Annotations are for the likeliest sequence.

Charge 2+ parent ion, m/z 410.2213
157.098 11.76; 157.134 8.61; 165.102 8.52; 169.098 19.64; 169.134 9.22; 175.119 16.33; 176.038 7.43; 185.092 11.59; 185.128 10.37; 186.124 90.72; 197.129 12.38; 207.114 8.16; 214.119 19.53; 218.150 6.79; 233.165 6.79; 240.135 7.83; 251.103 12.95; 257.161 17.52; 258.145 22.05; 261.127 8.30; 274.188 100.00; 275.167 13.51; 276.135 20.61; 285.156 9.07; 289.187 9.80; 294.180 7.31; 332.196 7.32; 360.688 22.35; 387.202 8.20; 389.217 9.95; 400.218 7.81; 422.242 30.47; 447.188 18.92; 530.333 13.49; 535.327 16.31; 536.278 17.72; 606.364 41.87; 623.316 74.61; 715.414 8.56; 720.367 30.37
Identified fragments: y1 +R = 175.119 | y2 +V = 274.188 | y3 +D = 389.217 | y5 +SF = 623.316 | y6 +P = 720.367 | y6^2 = 360.688 | b2 +VP = 197.129 | y2-17 = 257.161 | a2 = 169.134 | PSFD internal = 447.188
Top hit: VPSFDVR
Conf.: high
Mods: none; Intensity explained: 40%; Bonds covered: 5 of 6; Precursor neutral mass: 818.428 Da; Residues the ladder does not order: S3-F4

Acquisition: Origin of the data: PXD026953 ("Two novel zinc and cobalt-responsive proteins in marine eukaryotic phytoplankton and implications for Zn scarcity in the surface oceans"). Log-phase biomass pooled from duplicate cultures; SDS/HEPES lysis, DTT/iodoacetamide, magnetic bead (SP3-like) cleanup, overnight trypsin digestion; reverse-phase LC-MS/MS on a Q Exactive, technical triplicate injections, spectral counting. Conditions of this sample: organism: Thalassiosira pseudonana; strain: CCMP1335; material: whole cells; treatment: cobalt added (no zinc); time: log phase; medium: EDTA-buffered trace metal seawater medium. Protein digestion was performed with trypsin. Instrument = Q Exactive.